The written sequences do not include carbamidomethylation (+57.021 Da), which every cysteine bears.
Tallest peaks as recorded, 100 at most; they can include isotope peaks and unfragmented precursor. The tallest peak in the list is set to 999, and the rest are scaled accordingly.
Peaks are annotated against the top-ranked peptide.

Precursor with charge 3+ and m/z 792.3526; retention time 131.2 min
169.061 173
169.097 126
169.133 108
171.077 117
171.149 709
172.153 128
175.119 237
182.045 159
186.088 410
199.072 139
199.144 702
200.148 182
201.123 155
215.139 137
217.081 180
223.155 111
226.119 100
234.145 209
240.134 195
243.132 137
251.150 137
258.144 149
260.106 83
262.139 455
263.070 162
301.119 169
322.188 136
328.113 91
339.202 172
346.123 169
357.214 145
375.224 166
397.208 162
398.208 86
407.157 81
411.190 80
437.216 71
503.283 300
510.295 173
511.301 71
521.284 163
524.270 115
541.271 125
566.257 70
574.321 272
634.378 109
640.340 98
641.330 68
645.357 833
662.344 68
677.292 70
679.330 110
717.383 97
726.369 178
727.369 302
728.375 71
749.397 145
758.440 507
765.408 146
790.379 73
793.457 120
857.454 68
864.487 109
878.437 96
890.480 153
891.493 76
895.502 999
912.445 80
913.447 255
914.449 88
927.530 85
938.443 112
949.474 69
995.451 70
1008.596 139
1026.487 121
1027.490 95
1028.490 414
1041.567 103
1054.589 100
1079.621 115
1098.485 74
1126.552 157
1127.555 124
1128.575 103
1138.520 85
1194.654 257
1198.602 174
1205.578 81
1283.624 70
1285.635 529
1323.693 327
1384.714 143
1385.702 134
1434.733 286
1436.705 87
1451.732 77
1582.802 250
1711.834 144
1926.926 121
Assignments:
m/z 169.06: b2-NH3
m/z 186.09: b2
m/z 262.14: y2
m/z 301.12: b3
m/z 322.19: internal AIH
m/z 328.11: internal SEE-H2O
m/z 346.12: internal SEE
m/z 357.21: y3-H2O
m/z 375.22: y3
m/z 437.22: internal DAIH
m/z 503.28: y5
m/z 574.32: y6
m/z 645.36: y7
m/z 662.34: y13^2
m/z 758.44: y8
m/z 895.50: y9
m/z 1008.60: y10
m/z 1079.62: y11
m/z 1194.65: y12
m/z 1323.69: y13
m/z 1434.73: y14-NH3
m/z 1582.80: y15
m/z 1711.83: y16
Putative peptide: NADM[Oxidation]SEEMQEDAIHIAAGAIDK
How sure: moderate
Next best: NADMSEEM[Oxidation]QEDAIHIAAGAIDK (very weak)
Positional isomers that this scan does not fully resolve.
Protein: Dynein light chain (DLC, Q94758) | Location: 10-31 | Measured neutral mass: 2374.036 Da
Probably co-isolated: VVVSAVNWSELYSK (2+, m/z 790.92): b2 199.14, y2 234.15, y3 397.21, y4 510.30, y6 726.37, y7 912.45, y8 1026.49, y11 1283.62

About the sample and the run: Biological source: Schistosoma mansoni. Recorded for this sample: material: male head; time: adult, 45 days after mouse infection; sex: male. Proteolytic enzyme: trypsin.